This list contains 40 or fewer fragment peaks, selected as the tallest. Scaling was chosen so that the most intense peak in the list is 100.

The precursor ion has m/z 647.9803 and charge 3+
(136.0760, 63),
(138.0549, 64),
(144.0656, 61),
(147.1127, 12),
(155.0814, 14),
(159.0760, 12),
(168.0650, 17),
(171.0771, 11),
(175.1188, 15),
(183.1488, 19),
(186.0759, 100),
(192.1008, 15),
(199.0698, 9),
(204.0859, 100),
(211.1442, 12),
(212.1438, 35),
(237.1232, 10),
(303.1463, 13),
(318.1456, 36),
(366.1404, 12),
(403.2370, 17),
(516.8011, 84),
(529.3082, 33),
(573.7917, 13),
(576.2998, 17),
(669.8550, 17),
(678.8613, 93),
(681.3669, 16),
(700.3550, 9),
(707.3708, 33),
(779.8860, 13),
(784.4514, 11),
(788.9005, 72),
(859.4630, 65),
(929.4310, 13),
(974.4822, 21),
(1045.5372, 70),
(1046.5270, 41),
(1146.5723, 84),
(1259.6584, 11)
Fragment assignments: 147.1127 is y1; 529.3082 is y4; 859.4630 is y8; 974.4822 is y9; 1045.5372 is y10; 1146.5723 is y11; 573.7917 is y11++; 1259.6584 is y12; 678.8613 is y13++; 707.3708 is y14++; 318.1456 is b3; 669.8550 is y13-H2O++; 138.0549 is ox HexNAc fragment; 144.0656 is ox HexNAc fragment; 168.0650 is ox HexNAc-2H2O; 186.0759 is ox HexNAc-H2O; 204.0859 is ox HexNAc; 366.1404 is ox HexHexNAc; 788.9005 is Y0++; 155.0814 is internal GP; 159.0760 is internal GT; 183.1488 is internal PL-CO; 211.1442 is internal PL; 136.0760 is Y immonium
Proposed peptides:
#1 YGPLTADGTTAPERK with O-linked sugar of composition HexNAc1Hex1 (+365.132 Da) (unlocalised) (confidence 90%)
Measured neutral mass: 1940.919 Da

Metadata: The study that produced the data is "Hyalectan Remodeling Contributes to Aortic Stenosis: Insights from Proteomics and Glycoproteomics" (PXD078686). The biological material was derived from Homo sapiens. Sample conditions: material: aortic valve leaflet; extract: 4 M guanidine hydrochloride extract (core matrisome), deglycosylated. Digestion of the proteins employed trypsin. Tandem mass spectra were obtained on Q Exactive HF by means of HCD fragmentation.